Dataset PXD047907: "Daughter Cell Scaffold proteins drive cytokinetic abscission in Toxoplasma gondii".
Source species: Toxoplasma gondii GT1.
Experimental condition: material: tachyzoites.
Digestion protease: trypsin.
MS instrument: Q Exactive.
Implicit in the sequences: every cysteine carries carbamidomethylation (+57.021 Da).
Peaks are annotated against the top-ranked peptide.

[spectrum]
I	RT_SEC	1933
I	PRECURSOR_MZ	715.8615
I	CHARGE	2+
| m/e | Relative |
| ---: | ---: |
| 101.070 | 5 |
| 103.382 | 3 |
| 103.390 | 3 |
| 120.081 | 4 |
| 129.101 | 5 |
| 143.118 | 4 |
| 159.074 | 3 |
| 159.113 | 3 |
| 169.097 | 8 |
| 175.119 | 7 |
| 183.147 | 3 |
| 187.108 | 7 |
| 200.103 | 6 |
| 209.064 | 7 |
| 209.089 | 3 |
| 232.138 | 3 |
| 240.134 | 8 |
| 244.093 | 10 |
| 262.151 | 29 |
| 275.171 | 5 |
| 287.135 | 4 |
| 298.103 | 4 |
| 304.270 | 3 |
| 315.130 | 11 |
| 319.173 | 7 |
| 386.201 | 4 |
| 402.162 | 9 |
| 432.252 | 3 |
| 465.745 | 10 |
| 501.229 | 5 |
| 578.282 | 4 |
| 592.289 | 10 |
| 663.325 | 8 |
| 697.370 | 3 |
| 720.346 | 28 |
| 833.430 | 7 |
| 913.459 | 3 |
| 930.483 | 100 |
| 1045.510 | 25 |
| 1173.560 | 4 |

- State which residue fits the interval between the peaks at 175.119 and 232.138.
  Taking the difference yields 57.019, in agreement with glycine (G), residue mass 57.021.

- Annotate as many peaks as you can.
  * 175.119 = y1
* 232.138 = y2
* 319.173 = y3
* 432.252 = y4
* 592.289 = y5
* 663.325 = y6
* 720.346 = y7
* 833.430 = y8
* 930.483 = y9
* 465.745 = y9++
* 1045.510 = y10
* 1173.560 = y11
* 187.108 = b2
* 386.201 = b4
* 501.229 = b5
* 913.459 = y9-NH3
* 578.282 = y11-H2O++
* 169.097 = b2-H2O
* 240.134 = b3-H2O
* 159.113 = a2
* 200.103 = int. AQ
* 244.093 = int. QD
* 287.135 = int. SAQ
* 315.130 = int. AQD
* 402.162 = int. SAQD
* 101.070 = imm(Q)

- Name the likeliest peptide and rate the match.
  * VSAQDPLGACISGR	99%

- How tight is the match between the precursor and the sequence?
  Error in ppm: +7.0 (calculated m/z 715.8565).

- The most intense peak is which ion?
  The peak at m/z 930.483 is assigned to y9, which represents the last 9 residues (PLGACISGR), charge 1+.

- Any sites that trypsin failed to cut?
  None.